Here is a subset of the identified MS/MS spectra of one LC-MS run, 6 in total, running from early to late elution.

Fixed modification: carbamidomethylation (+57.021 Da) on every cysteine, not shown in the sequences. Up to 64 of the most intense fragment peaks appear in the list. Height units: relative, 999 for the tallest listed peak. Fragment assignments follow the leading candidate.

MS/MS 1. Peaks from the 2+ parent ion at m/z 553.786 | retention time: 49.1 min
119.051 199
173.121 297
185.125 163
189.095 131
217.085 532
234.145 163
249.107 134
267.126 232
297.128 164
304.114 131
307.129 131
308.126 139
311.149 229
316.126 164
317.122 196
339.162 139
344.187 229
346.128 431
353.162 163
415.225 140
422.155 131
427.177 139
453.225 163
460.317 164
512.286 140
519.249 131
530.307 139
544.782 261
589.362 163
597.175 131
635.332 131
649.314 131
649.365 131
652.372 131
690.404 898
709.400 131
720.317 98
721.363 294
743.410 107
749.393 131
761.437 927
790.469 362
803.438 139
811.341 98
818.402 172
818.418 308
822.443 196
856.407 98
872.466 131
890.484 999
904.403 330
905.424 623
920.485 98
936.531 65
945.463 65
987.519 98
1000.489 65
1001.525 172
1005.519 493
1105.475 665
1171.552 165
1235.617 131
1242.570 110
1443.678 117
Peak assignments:
y_2 +SK: 234.145
y_4 +LL: 460.317
y_5 +E: 589.362
y_6 +T: 690.404
y_7 +A: 761.437
y_8 +E: 890.484
y_9 +D: 1005.519
b_2 +TD: 217.085
b_3 +E: 346.128
y_8-H2O: 872.466
y_9-H2O: 987.519
precursor-H2O²⁺: 544.782
int TEL: 344.187
int ATEL: 415.225
Sequences that fit:
1) TDEATELLSK (prob. 0.98)
Mods: none

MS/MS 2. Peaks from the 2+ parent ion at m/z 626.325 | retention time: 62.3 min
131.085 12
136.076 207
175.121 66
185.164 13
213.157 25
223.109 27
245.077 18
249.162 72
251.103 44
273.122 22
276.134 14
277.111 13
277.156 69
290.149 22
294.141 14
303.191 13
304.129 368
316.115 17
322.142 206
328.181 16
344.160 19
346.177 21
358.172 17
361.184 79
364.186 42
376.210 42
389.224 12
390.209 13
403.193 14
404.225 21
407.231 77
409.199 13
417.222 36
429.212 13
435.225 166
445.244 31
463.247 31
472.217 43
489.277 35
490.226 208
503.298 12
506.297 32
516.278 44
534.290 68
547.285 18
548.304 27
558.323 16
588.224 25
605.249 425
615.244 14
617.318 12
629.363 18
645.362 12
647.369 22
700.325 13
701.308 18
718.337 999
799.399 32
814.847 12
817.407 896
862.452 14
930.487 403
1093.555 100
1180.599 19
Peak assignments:
y_1 +R: 175.121
y_2 +D: 290.149
y_3 +A: 361.184
y_4 +E: 490.226
y_5 +D: 605.249
y_6 +L: 718.337
y_7 +V: 817.407
y_7²⁺: 409.199
y_8 +L: 930.487
y_9 +Y: 1093.555
y_9²⁺: 547.285
y_10 +S: 1180.599
b_3 +ASY: 322.142
b_4 +L: 435.225
b_5 +V: 534.290
b_6 +L: 647.369
y_2-NH3: 273.122
y_3-NH3: 344.160
y_4-H2O: 472.217
y_5-NH3: 588.224
y_6-H2O: 700.325
y_6-NH3: 701.308
y_7-H2O: 799.399
b_3-H2O: 304.129
b_5-H2O: 516.278
b_6-H2O: 629.363
a_3: 294.141
a_4: 407.231
a_5: 506.297
precursor-H2O²⁺: 617.318
int SY-CO: 223.109
int DE: 245.077
int YL-CO: 249.162
int SY: 251.103
int YL: 277.156
int DEA: 316.115
int SYL-H2O: 346.177
int SYL: 364.186
immonium Y: 136.076
Sequences that fit:
1) ASYLVLDEADR (prob. 0.99)
Mods: none

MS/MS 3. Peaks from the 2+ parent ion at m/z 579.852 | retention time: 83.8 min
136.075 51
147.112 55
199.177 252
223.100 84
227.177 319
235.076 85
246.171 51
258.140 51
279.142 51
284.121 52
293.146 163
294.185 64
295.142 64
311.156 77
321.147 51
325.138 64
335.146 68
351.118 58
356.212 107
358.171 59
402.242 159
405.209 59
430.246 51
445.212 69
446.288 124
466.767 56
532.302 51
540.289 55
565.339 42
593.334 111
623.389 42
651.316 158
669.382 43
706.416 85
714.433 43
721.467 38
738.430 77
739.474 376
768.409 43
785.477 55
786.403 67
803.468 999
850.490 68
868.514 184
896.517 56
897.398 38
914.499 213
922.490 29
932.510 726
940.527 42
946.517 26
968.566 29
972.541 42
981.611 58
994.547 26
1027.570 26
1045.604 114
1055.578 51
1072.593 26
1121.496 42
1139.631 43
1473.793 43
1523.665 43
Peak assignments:
y_1 +K: 147.112
y_4 +SLV: 446.288
y_5 +M(ox): 593.334
y_6 +L: 706.416
y_7 +P: 803.468
y_7²⁺: 402.242
y_8 +E: 932.510
y_8²⁺: 466.767
y_9 +I: 1045.604
b_2 +LI: 227.177
b_3 +E: 356.212
y_7-CH4SO: 739.474
y_8-CH4SO: 868.514
y_8-H2O: 914.499
y_9-H2O: 1027.570
b_9-H2O: 994.547
a_2: 199.177
int M(ox)S: 235.076
int PLM(ox)S: 445.212
Sequences that fit:
1) LIEPLM(ox)SLVK (prob. 0.99)
Mods: oxidation on M6

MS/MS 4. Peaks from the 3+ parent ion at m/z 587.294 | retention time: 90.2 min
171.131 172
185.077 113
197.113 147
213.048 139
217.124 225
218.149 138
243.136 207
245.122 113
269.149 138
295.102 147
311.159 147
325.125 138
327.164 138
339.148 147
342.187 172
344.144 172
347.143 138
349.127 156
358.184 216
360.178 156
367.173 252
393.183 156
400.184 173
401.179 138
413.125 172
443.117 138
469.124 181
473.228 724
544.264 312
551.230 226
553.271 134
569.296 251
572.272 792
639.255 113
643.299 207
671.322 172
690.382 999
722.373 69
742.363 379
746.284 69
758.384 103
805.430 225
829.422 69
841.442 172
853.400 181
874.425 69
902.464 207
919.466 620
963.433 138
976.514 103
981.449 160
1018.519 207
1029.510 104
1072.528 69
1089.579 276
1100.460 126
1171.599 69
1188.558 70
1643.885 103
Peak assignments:
y_2 +AK: 218.149
y_6: 690.382
y_8 +ND: 919.466
y_9 +V: 1018.519
y_10 +A: 1089.579
b_3 +DDI: 344.144
b_6 +EVV: 671.322
b_7 +A: 742.363
b_8 +V: 841.442
y_10-NH3: 1072.528
y_11-NH3: 1171.599
b_2-H2O: 213.048
int AVND: 400.184
Sequences that fit:
1) DDIEVVAVNDPFIDAK (prob. 0.90)
Mods: none

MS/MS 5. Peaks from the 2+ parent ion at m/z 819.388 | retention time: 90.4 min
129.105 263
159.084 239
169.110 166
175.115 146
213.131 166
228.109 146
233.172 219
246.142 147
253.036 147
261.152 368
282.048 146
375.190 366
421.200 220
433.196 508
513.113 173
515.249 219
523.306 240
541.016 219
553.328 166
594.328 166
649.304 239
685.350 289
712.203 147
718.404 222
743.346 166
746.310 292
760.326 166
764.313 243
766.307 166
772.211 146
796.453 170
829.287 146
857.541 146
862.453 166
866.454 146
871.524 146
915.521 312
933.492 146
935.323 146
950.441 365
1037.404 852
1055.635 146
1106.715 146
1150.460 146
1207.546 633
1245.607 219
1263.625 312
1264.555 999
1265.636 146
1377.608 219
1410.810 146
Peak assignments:
y_3 +EER: 433.196
y_6 +DTD: 764.313
y_8 +SW: 1037.404
y_10 +GI: 1207.546
y_11 +G: 1264.555
y_12 +I: 1377.608
Sequences that fit:
1) LFIGGISWDTDEER (prob. 0.90)
Mods: none

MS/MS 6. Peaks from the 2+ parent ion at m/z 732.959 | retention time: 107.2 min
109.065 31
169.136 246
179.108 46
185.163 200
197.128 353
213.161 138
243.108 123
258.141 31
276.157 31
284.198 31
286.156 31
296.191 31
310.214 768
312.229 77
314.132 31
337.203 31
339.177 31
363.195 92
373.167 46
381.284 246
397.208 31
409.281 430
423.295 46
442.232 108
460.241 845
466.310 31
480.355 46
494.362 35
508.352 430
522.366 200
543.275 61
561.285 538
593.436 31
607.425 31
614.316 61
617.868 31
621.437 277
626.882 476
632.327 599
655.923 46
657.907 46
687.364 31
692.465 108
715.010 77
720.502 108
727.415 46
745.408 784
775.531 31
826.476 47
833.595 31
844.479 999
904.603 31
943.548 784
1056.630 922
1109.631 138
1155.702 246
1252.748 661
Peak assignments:
y_2 +EK: 276.157
y_4 +PS: 460.241
y_5 +T: 561.285
y_6 +A: 632.327
y_7 +L: 745.408
y_8 +V: 844.479
y_9 +V: 943.548
y_10 +L: 1056.630
y_11 +V: 1155.702
y_12 +P: 1252.748
y_12²⁺: 626.882
b_2 +VL: 213.161
b_3 +P: 310.214
b_4 +V: 409.281
b_5 +L: 522.366
b_6 +V: 621.437
b_7 +V: 720.502
b_8 +L: 833.595
y_2-H2O: 258.141
y_4-H2O: 442.232
y_5-H2O: 543.275
y_6-H2O: 614.316
y_8-H2O: 826.476
y_12-H2O²⁺: 617.868
a_2: 185.163
a_4: 381.284
a_6: 593.436
int PV-CO: 169.136
int PV: 197.128
int VLA: 284.198
int VLV: 312.229
int PSE: 314.132
int LPVL: 423.295
int PVLVV: 508.352
Sequences that fit:
1) VLPVLVVLATPSEK (prob. 0.99)
Mods: none

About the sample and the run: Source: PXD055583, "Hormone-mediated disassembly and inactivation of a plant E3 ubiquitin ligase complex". The sample was prepared from Arabidopsis thaliana. The study asks how the hormone abscisic acid (ABA) stabilizes its receptor PYL8 by affecting the assembly of CRL4-CDDD E3 ubiquitin ligase complexes and their association with the COP9 signalosome (CSN) in Arabidopsis. Proteomic analysis was used to identify proteins associated with these complexes. Samples loaded on concentrator gel, in-gel trypsin digestion (Bruker Proteineer); nanoLC on BEH C18 column, 150 min gradient; TripleTOF 5600, positive ESI, information-dependent acquisition. Digestion: trypsin. Instrument = TripleTOF 5600.